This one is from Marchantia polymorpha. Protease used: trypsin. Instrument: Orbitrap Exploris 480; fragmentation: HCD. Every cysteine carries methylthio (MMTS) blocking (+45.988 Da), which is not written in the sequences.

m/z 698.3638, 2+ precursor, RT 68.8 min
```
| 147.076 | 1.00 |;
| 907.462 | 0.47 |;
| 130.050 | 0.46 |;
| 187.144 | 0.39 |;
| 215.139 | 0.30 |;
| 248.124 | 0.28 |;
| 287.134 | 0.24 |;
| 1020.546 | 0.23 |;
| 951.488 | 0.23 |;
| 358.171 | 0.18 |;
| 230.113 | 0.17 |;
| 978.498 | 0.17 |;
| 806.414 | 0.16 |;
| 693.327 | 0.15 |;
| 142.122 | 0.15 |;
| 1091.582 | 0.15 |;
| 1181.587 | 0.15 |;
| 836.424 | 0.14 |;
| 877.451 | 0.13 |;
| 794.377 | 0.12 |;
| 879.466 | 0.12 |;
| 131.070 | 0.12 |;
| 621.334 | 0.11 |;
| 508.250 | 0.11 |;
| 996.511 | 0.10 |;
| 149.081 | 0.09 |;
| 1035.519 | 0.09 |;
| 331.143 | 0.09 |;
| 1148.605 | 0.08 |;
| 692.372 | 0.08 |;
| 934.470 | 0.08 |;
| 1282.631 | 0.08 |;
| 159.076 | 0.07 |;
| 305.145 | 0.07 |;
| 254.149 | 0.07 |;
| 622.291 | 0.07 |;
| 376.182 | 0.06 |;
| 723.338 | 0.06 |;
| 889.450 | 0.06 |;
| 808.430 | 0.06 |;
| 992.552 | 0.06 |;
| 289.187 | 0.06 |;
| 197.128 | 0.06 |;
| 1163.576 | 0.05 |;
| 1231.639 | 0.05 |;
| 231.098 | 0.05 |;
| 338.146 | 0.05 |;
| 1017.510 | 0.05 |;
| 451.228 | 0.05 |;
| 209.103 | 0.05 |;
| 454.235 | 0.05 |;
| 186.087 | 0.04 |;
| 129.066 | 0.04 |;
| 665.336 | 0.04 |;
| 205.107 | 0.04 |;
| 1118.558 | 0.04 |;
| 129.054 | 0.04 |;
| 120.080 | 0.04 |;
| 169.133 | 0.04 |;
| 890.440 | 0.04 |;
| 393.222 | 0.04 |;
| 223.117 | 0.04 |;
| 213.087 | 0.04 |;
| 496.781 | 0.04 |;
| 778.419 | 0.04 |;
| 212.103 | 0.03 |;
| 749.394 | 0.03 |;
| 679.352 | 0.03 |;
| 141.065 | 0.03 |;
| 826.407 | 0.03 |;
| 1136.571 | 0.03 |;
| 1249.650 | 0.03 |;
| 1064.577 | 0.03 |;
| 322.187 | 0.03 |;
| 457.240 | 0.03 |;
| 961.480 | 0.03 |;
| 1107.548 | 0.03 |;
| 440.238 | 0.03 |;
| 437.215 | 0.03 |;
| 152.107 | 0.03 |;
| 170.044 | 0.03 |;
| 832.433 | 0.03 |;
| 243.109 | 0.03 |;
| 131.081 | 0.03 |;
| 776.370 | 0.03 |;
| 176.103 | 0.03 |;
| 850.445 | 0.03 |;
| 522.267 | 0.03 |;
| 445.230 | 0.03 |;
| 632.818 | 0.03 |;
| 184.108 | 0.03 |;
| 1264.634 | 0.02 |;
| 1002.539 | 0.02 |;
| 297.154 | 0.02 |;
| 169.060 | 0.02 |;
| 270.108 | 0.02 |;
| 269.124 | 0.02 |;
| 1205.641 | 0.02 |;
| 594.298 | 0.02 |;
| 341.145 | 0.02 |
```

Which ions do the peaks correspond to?
y1-H2O 129.066; y1-NH3 130.050; TG-CO internal 131.081; TG-H2O internal 141.065; y1 147.076; TG internal 159.076; GQ internal 186.087; a2 187.144; b2-H2O 197.128; HA internal 209.103; b2 215.139; y2-H2O 230.113; y2-NH3 231.098; GQG internal 243.109; y2 248.124; b3-H2O 254.149; y3-H2O 287.134; y3 305.145; HAI internal 322.187; EHA internal 338.146; y4-H2O 358.171; y4 376.182; HAIA internal 393.222; GLEH internal 437.215; b9-H2O++ 445.230; LEHA internal 451.228; b9++ 454.235; b5 457.240; y13-H2O++ 632.818; y7-H2O 679.352; a8 808.430; y8 826.407; b8 836.424; a9 879.466; b9-H2O 889.450; b9-NH3 890.440; b9 907.462; y10-H2O 978.498; a10 992.552; y10 996.511; b10-H2O 1002.539; b10 1020.546; b11 1091.582; y11-NH3 1107.548; b12 1148.605; y12-H2O 1163.576; y12 1181.587; b13-H2O 1231.639; b13 1249.650; y13-H2O 1264.634; y13 1282.631

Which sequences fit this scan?
ITGQGLEHAIAGTQ
Match probability: 99%
Next best: none

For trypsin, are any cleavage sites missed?
No missed sites.

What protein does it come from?
Eukaryotic translation initiation factor 5B (AXG93_4242s1090, A0A176VVP8), residues 1245 to 1258 (shared; other genes: 1).

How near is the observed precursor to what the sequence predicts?
m/z calculated: 698.3650. Resulting error: -1.7 ppm.

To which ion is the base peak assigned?
At m/z 147.076: y1, corresponding to the last residue (Q), charge 1+.